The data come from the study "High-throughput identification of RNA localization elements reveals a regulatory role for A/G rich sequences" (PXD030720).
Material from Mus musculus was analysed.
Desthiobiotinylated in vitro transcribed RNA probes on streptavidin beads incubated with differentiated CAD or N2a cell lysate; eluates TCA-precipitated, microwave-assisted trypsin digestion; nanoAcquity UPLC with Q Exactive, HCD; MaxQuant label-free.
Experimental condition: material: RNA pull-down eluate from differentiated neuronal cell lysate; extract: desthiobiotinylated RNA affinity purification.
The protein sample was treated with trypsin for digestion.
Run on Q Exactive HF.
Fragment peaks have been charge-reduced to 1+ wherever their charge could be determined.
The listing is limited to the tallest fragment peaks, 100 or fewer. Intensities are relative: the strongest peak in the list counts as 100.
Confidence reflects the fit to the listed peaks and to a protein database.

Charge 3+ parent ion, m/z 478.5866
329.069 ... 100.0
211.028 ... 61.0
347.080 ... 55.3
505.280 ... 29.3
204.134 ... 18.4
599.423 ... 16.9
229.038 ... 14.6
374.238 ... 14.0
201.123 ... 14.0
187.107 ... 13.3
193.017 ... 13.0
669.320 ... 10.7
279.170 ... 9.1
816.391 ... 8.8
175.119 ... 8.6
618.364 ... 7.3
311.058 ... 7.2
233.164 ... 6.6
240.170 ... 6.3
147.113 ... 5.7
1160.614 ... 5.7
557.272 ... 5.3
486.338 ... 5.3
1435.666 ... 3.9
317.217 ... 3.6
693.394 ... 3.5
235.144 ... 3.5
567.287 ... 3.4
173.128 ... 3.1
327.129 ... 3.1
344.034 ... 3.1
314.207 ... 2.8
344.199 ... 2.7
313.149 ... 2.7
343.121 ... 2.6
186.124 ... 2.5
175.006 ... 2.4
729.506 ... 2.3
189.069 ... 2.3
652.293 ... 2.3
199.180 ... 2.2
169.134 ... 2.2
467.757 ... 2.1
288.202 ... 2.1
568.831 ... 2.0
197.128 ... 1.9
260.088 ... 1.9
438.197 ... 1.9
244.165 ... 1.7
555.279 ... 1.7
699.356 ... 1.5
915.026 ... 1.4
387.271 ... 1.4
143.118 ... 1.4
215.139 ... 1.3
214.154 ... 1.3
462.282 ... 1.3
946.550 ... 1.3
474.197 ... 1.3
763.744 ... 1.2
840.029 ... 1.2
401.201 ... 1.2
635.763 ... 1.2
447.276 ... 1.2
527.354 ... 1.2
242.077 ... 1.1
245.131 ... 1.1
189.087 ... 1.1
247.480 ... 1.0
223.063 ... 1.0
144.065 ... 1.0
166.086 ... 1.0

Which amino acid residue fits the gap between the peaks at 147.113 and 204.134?
Subtraction gives 57.021, which matches the residue mass of glycine (G) (57.021).

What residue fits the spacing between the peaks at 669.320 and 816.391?
The two peaks differ by 147.071; this matches phenylalanine (F), residue mass 147.068.

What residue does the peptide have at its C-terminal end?
K, that is, lysine.

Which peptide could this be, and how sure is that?
1. DVKPDNFLMGLGK [firm]

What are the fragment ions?
147.113,y1+
204.134,y2+
317.217,y3+
374.238,y4+
505.280,y5+
618.364,y6+
555.279,b5+
669.320,b6+
816.391,b7+
186.124,y2-H2O+
652.293,b6-NH3+
187.107,a2+
327.129,PDN internal
474.197,PDNF internal

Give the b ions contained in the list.
b5, b6 and b7.

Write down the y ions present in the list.
y1, y2, y3, y4, y5 and y6.